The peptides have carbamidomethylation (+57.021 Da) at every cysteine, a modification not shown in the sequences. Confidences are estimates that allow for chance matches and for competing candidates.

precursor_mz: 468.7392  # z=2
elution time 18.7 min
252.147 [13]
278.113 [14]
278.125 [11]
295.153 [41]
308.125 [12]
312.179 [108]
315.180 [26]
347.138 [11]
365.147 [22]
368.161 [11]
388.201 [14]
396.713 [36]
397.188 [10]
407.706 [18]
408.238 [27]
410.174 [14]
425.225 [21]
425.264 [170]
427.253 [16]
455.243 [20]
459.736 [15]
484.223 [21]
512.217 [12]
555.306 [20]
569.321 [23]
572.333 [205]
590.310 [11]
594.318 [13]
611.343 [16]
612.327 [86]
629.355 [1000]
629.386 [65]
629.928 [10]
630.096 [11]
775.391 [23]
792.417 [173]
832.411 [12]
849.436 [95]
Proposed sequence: SGYGFIHR
Match confidence: 99%
Alternative assignments: nothing close
Modifications: none; Monoisotopic mass: 935.4613 Da; Precursor mass error: +2.7 ppm; Matched intensity: 90%; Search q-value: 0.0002; Neutral mass: 935.464 Da
Ions assigned:
278.113: GYG internal
295.153: y2-NH3
308.125: b3
312.179: y2
315.180: y5++
347.138: b4-H2O
365.147: b4
368.161: YGF internal
388.201: y6-NH3++
396.713: y6++
408.238: y3-NH3
425.225: y7++
425.264: y3
455.243: GFIH internal
459.736: precursor-H2O++
484.223: a5
512.217: b5
555.306: y4-NH3
572.333: y4
612.327: y5-NH3
629.355: y5
775.391: y6-NH3
792.417: y6
832.411: y7-NH3
849.436: y7

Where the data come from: The specimen is from Adineta vaga. The sample: material: whole animal soluble protein extract. The proteins underwent trypsin digestion. For these measurements the instrument was timsTOF Pro.